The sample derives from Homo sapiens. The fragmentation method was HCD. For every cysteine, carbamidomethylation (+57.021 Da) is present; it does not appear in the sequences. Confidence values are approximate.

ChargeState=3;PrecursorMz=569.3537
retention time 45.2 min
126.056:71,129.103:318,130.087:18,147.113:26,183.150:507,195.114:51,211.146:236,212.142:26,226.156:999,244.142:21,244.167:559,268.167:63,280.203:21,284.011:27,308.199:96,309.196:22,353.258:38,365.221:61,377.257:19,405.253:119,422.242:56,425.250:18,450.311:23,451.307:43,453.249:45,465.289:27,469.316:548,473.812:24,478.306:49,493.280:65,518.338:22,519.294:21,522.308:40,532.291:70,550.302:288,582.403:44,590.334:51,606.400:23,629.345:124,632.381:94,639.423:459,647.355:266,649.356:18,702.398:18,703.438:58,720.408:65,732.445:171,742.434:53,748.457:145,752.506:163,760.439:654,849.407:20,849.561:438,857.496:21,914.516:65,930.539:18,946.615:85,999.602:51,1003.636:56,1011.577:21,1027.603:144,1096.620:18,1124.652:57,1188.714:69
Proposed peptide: LPPPIGGAGPPLGLPKPK [probable, 95%]
Modified residues: none | Formula: C82H136N20O19 | Calculated mass: 1705.0291 Da | Intensity explained: 80% | Protein's organism: Homo sapiens | Observed mass: 1705.039 Da
What each peak is:
129.103 y1-H2O
130.087 y1-NH3
147.113 y1
183.150 a2
195.114 internal PP
211.146 b2
226.156 y2-H2O
244.167 y2
268.167 internal PIG
280.203 a3
308.199 b3
365.221 internal PPIG
377.257 a4
405.253 b4
422.242 internal PPIGG
451.307 y4-H2O
453.249 internal PIGGAG
469.316 y4
473.812 y9²⁺
478.306 internal PPLGL
493.280 internal PPIGGA
518.338 b5
519.294 internal PPPIGG
582.403 y5
606.400 internal PLGLPK
632.381 b7
639.423 y6
732.445 a9
742.434 b9-H2O
748.457 y16²⁺
752.506 y7
760.439 b9
849.561 y8
857.496 b10
946.615 y9
1003.636 y10
1124.652 b13
1188.714 y13